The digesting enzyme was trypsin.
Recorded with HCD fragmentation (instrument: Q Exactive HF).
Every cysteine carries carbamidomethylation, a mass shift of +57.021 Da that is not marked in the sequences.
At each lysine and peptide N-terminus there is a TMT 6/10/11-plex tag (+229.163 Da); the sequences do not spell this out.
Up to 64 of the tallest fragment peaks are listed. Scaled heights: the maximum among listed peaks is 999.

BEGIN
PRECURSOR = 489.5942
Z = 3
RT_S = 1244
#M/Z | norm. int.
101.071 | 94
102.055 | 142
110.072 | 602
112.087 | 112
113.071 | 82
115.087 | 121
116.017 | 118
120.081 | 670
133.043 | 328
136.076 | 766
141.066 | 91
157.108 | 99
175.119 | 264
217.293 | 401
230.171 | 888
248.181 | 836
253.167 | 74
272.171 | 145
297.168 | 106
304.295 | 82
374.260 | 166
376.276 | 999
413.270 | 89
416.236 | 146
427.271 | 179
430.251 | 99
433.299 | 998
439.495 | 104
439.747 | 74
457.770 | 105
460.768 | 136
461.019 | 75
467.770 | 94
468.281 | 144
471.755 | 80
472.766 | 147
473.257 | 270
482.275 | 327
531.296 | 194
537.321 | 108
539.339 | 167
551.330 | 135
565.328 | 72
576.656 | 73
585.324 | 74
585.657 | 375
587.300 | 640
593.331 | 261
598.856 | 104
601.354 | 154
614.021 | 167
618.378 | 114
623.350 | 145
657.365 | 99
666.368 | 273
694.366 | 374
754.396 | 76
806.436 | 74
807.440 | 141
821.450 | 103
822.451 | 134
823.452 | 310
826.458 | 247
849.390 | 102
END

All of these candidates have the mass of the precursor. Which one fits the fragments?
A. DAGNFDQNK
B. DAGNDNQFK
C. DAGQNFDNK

The answer is DAGNFDQNK, option A. Tally of matched b and y ions: 6 for A, 4 for B and 3 for C.

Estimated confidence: almost certain, 98%
Peak assignments: Q immonium at 101.07; F immonium at 120.08; whole tag at 230.17; y1 at 376.28; b2 at 416.24; b3 at 473.26; b4 at 587.30; y3-NH3 at 601.35; y3 at 618.38; b6 at 849.39